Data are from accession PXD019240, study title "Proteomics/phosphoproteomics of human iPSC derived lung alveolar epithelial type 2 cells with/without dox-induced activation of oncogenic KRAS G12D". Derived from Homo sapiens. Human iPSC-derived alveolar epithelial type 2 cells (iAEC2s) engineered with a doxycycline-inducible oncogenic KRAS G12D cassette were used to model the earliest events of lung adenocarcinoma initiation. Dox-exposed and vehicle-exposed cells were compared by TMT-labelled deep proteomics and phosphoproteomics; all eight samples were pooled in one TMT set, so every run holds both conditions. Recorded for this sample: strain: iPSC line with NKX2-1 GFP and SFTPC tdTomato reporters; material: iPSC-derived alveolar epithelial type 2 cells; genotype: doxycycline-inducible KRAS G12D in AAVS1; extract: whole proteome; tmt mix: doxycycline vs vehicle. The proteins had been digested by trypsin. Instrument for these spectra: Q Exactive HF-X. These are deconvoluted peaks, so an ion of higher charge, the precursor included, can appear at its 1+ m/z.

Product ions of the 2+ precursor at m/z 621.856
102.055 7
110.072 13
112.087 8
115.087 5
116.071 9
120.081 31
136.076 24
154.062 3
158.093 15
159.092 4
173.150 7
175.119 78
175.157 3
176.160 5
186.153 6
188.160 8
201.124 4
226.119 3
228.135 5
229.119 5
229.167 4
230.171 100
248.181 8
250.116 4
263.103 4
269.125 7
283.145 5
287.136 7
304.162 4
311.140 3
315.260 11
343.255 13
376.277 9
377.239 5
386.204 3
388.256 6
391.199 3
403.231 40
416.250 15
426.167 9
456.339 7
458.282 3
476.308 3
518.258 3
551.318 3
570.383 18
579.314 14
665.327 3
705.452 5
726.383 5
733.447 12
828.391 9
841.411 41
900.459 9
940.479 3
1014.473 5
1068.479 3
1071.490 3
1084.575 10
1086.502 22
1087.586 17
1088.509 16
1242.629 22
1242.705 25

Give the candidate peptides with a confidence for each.
- (tmt)-ILNYFSTR (95%)

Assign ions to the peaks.
cleaved tag 230.171
y1 175.119
imm F 120.081
p 1242.705
imm Y 136.076
b3 570.383
y1-17 158.093
b1 343.255
b4 733.447
a1 315.260
y7 900.459
imm R-17 112.087
b2 456.339
a4 705.452
int LNY 391.199